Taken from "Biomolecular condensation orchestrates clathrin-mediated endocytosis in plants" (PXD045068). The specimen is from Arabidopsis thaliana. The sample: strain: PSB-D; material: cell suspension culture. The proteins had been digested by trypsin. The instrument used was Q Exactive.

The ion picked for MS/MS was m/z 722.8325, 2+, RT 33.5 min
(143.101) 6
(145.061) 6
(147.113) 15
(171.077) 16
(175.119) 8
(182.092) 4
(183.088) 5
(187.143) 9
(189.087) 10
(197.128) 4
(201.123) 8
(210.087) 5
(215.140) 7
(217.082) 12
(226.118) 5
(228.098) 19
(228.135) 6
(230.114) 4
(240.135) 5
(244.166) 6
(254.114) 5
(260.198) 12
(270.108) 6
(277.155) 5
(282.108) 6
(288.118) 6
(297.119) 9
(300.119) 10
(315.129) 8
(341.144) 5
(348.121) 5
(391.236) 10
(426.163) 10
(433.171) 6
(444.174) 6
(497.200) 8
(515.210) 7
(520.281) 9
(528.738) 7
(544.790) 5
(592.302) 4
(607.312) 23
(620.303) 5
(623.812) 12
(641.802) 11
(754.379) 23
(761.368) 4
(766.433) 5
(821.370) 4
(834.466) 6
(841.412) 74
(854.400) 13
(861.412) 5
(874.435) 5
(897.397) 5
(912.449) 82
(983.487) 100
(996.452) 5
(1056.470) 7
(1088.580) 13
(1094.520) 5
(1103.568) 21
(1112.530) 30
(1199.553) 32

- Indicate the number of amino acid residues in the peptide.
  14 residues long.

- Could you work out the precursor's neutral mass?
  It is 1443.650 Da, since (m/z − 1.00728) × 2 gives that value.

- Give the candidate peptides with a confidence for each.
  1) GSTSEAASFSEMLK [99%]

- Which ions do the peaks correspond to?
  147.113: y(1); 260.198: y(2); 391.236: y(3); 520.281: y(4); 607.312: y(5); 754.379: y(6); 841.412: y(7); 912.449: y(8); 983.487: y(9); 1112.530: y(10); 1199.553: y(11); 145.061: b(2); 1094.520: y(10)-H2O; 641.802: y(12)-H2O^2; 228.098: b(3)-H2O; 315.129: b(4)-H2O; 444.174: b(5)-H2O; 515.210: b(6)-H2O; 171.077: int. ST-H2O; 189.087: int. ST; 217.082: int. SE; 230.114: int. AAS; 270.108: int. SEA-H2O; 288.118: int. SEA; 348.121: int. SEM

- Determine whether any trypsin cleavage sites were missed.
  No, none.

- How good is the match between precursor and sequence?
  Against the calculated m/z of 722.8349, the error is -3.3 ppm.

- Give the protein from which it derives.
  GYF domain-containing protein (At1g27430, F4HSW8), residues 1420 to 1433; the same sequence is also encoded elsewhere (other genes: 5).

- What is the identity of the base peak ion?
  It is y(9) at m/z 983.487: the last 9 residues (AASFSEMLK), charge 1+.